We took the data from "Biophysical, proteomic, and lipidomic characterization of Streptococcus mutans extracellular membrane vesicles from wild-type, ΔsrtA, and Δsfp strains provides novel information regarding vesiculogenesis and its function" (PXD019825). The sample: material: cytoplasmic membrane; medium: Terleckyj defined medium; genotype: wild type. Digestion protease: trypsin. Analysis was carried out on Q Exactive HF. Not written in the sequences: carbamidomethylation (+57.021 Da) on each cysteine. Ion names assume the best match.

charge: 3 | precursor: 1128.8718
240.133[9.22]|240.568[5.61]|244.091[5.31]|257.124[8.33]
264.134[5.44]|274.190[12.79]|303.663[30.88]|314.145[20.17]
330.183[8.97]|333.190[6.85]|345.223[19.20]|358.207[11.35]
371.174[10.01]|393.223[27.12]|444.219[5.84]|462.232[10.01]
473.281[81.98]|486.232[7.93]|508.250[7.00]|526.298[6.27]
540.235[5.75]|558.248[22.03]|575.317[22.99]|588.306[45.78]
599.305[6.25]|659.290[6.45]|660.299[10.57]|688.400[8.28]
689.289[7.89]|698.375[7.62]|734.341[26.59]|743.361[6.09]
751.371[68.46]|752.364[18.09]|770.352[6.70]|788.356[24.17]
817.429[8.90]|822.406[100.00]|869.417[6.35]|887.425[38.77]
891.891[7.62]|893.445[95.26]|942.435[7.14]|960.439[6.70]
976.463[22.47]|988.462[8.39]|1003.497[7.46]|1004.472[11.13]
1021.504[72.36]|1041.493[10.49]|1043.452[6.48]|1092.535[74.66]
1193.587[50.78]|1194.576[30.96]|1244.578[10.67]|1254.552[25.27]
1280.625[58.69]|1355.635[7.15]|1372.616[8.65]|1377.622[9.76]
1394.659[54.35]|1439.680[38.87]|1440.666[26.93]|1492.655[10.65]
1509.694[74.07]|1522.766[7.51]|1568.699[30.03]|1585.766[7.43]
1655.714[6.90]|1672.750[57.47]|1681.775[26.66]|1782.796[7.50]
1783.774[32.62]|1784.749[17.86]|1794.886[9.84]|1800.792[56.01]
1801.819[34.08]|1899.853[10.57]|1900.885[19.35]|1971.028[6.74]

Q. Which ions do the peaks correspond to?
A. y2 at 274.190; y3 at 345.223; y4 at 473.281; y5 at 588.306; y6 at 751.371; y7 at 822.406; y8 at 893.445; y9 at 1021.504; y10 at 1092.535; y11 at 1193.587; y12 at 1280.625; y13 at 1394.659; y14 at 1509.694; y15 at 1672.750; y16 at 1800.792; y17 at 1899.853; b3 at 330.183; b7 at 660.299; b8 at 788.356; b9 at 887.425; b10 at 988.462; b13 at 1244.578; y6-NH3 at 734.341; y9-H2O at 1003.497; y9-NH3 at 1004.472; y13-NH3 at 1377.622; y14-NH3 at 1492.655; y15-NH3 at 1655.714; y16-H2O at 1782.796; y16-NH3 at 1783.774; y16-H2O^2 at 891.891; y27-NH3^2 at 1440.666; b8-H2O at 770.352; b9-H2O at 869.417; b11-H2O at 1041.493; b14-NH3 at 1355.635; DQ internal at 244.091; QQ internal at 257.124; GQQ internal at 314.145

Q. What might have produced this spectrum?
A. VMVSAGDQVTAGQQLVQYDNSTAQAAYDQAVR [very high]

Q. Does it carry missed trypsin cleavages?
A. No site was missed.

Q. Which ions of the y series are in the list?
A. y2, y3, y4, y5, y6, y7, y8, y9, y10, y11, y12, y13, y14, y15, y16 and y17.

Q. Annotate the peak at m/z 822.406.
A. The peak at m/z 822.406 belongs to y7, i.e. the last 7 residues (AYDQAVR), charge 1+.